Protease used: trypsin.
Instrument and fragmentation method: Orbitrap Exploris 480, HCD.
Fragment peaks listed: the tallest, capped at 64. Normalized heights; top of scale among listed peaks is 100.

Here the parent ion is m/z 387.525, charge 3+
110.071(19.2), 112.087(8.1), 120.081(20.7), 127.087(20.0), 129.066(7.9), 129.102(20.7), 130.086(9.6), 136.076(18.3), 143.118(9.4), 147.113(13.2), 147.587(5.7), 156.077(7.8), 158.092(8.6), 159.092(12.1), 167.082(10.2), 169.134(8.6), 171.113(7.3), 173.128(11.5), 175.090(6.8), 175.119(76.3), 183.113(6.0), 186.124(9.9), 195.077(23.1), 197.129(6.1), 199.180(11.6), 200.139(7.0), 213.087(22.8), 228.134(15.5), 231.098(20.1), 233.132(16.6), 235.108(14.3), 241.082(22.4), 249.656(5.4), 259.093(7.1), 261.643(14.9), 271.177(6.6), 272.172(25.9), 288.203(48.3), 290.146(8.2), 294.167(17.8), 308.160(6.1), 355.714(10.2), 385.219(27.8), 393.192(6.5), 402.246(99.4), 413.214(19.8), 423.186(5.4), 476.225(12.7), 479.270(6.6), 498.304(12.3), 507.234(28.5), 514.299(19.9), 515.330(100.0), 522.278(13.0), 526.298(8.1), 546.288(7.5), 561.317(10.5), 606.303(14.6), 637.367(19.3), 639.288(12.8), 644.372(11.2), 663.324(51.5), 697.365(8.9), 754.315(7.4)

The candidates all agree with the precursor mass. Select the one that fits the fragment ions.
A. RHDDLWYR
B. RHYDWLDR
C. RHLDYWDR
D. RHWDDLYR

The answer is C.

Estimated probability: 99%
Identified fragments: 110.071 is Imm-H; 112.087 is Imm-R-NH3; 136.076 is Imm-Y; 147.587 is b2^2; 158.092 is y1-NH3; 159.092 is Imm-W; 175.119 is y1; 261.643 is b4^2; 290.146 is y2; 294.167 is b2; 476.225 is y3; 522.278 is b4; 639.288 is y4; 754.315 is y5